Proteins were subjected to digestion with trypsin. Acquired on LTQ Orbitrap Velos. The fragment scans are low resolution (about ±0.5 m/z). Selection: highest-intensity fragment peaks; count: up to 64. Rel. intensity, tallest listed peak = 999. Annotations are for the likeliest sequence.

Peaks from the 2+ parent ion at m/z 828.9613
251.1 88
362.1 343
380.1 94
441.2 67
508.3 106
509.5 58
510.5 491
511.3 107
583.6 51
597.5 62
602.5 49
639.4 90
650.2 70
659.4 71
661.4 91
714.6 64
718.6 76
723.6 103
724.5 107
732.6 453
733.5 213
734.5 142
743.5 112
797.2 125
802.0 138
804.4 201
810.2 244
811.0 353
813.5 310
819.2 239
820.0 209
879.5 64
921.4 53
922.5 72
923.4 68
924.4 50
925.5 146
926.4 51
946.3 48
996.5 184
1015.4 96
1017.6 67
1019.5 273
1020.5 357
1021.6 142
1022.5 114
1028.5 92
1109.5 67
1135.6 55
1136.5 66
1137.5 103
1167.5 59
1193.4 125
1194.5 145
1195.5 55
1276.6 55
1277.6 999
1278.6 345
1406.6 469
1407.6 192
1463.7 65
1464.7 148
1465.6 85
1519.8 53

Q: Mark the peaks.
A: 251.1: b2, 362.1: b3-H2O, 380.1: b3, 639.4: y11++, 650.2: y5, 661.4: b6, 732.6: b7, 733.5: b7 13C, 820.0: parent-H2O++, 879.5: b8, 925.5: y7, 926.4: y7 13C, 996.5: y8, 1109.5: y9, 1277.6: y11, 1278.6: y11 13C, 1406.6: y12, 1407.6: y12 13C, 1519.8: y13

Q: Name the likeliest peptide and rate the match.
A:
#1 HLEPALAFQLELNR[Label:13C(6)] 99%

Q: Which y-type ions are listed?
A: y5, y7, y8, y9, y11, y12 and y13.

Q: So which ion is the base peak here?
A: m/z 1277.6 corresponds to y11, i.e. the last 11 residues (PALAFQLELNR), charge 1+.